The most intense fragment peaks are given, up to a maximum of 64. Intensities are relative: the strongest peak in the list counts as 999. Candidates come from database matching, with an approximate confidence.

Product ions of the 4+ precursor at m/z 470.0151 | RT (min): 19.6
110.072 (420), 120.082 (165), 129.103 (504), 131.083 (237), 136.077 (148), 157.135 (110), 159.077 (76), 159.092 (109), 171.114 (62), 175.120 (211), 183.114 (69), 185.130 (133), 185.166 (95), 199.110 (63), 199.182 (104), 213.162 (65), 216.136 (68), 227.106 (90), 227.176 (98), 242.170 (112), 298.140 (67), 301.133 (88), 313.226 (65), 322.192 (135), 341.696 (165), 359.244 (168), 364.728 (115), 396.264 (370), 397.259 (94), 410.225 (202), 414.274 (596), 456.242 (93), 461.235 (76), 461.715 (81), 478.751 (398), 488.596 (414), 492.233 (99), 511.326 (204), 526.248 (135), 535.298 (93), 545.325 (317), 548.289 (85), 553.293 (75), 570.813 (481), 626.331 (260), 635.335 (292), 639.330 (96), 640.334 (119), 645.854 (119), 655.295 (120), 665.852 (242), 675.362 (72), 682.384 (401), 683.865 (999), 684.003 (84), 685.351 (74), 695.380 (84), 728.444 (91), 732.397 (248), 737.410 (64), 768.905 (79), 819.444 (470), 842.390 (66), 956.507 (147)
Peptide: KALTPPEALHHHWLAR (almost certain, 99%)
PTMs: none; Chemical formula: C87H133N27O20; Calculated monoisotopic mass: 1876.0220 Da; Measured neutral mass: 1876.031 Da
Fragment matches: immonium H 110.072, internal AL-CO 157.135, immonium W 159.092, internal TP-CO 171.114, y1 175.120, b2-NH3 183.114, internal AL 185.130, internal TP 199.110, internal PE 227.106, internal PEA 298.140, b3 313.226, internal ALH 322.192, y5^2+ 341.696, y3 359.244, b4-H2O 396.264, y6^2+ 410.225, b4 414.274, y11^3+ 456.242, y7^2+ 478.751, y12^3+ 488.596, b5 511.326, y8^2+ 535.298, y4 545.325, internal PEALH 548.289, y9^2+ 570.813, y10-H2O^2+ 626.331, y10^2+ 635.335, y11-NH3^2+ 675.362, y5 682.384, y11^2+ 683.865, internal PEALHH 685.351, y12^2+ 732.397, y6 819.444, y7 956.507
Another precursor seems to contribute: HYPGAIIYSKEE [z=3] - b2 301.133, y4 492.233, b5 526.248, b6 639.330, y5 655.295

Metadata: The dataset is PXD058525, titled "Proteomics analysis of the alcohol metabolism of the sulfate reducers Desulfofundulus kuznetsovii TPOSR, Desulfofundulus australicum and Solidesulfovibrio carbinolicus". The sample: material: cells; genotype: wild type; treatment: electron donor: methanol; dose: 20 mM; medium: sulfate basal medium with cobalt and vitamin B12; time: mid-exponential phase. Digestion was done with trypsin. Fragmentation by HCD; spectra measured on Orbitrap Exploris 480.